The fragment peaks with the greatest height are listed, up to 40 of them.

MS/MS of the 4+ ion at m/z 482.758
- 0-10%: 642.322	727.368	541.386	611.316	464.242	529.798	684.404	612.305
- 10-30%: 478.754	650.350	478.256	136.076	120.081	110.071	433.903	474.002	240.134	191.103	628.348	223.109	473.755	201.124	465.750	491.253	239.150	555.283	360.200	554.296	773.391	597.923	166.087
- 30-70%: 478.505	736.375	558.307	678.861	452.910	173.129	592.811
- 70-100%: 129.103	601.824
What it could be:
  QKTVDGPSGKLWRDGRGA, probability 90%
Monoisotopic mass: 1927.0024 Da | Backbone bonds with an ion: 8 of 17 | Source protein: Glyceraldehyde-3-phosphate dehydrogenase (GAPDH, P04406) | Precursor neutral mass: 1927.003 Da | Order not fixed by the main ion series: Q1-V4, L11-D14, G15-A18
Explained peaks: 601.824: y11^2, 478.505: precursor-17^4, 736.375: y14^2, 558.307: y10^2, 678.861: y13^2, 452.910: y13^3, 173.129: int(TV-28), 478.754: precursor-17^4+i, 650.350: y12^2, 478.256: precursor-18^4, 120.081: b2-18^2, 433.903: y12^3, 240.134: b2-17, 201.124: int(TV), 465.750: y8^2, 491.253: y14^3, 239.150: b2-18, 555.283: b5-17, 360.200: y4, 554.296: b5-18, 727.368: y14-18^2, 611.316: b6-18, 529.798: y9^2, 612.305: b6-17

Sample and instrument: The study's record names Escherichia coli and Homo sapiens. Experimental condition: strain: A549; material: cells. Digestion enzyme: none used. Fragmentation was carried out by HCD, with Orbitrap Exploris 480 as the instrument.